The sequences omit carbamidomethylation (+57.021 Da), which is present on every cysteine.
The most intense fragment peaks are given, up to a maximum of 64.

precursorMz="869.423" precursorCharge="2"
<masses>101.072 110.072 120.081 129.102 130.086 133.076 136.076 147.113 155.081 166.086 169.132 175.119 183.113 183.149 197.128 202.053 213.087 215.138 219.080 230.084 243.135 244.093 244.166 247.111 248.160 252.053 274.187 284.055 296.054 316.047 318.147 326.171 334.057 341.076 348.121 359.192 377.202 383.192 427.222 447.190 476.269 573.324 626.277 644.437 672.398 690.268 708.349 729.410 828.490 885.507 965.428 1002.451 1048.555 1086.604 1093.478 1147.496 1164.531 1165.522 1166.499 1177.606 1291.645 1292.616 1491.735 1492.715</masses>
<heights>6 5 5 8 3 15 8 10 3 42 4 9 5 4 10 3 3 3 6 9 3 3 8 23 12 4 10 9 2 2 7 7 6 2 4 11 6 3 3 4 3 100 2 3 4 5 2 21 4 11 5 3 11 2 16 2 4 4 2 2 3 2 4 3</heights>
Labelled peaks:
| m/z | ion |
|---|---|
| 573.324 | y5+ |
| 247.111 | b2+ |
| 729.410 | y7+ |
| 248.160 | y2+ |
| 1048.555 | y10+ |
| 885.507 | y9+ |
| 359.192 | y3-H2O+ |
| 197.128 | int VP |
| 147.113 | y1+ |
| 136.076 | imm(Y) |
| 129.102 | y1-H2O+ |
| 318.147 | b3+ |
| 326.171 | int PVE |
| 219.080 | int M[Oxidation]A |
| 377.202 | y3+ |
| 690.268 | b6+ |
| 183.113 | b2-CH4SO+ |
| 348.121 | int M[Oxidation]AE |
| 672.398 | y6+ |
| 169.132 | int VP-CO |
| 1165.522 | b11+ |
| 1491.735 | y14+ |
| 447.190 | b4+ |
| 828.490 | y8+ |
| 476.269 | y4+ |
| 244.093 | int EN |
| 130.086 | y1-NH3+ |
| 1002.451 | b10-CH4SO+ |
| 383.192 | b4-CH4SO+ |
| 1291.645 | y12+ |
| 1177.606 | y11+ |
| 626.277 | b6-CH4SO+ |
| 1147.496 | b11-H2O+ |
Call: VM[Oxidation]AENEYGVGVPVETK, confident, 99%
Calculated monoisotopic mass: 1736.8291 Da
Share of listed intensity explained: 62%
Cleavages seen: 14 of 15
Source protein: Titin isoform X1 (ttn.1, A0AC58GHJ4)
Protein positions: 18533-18548
Species: Danio rerio

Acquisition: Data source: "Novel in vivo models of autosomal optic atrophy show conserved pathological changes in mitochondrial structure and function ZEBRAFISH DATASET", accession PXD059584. The sample originates from Danio rerio. Sample conditions: material: larval heads. enzyme=trypsin. The measurements were made on Q Exactive. Fragment m/z values are singly charged equivalents where a charge could be assigned, and as recorded otherwise.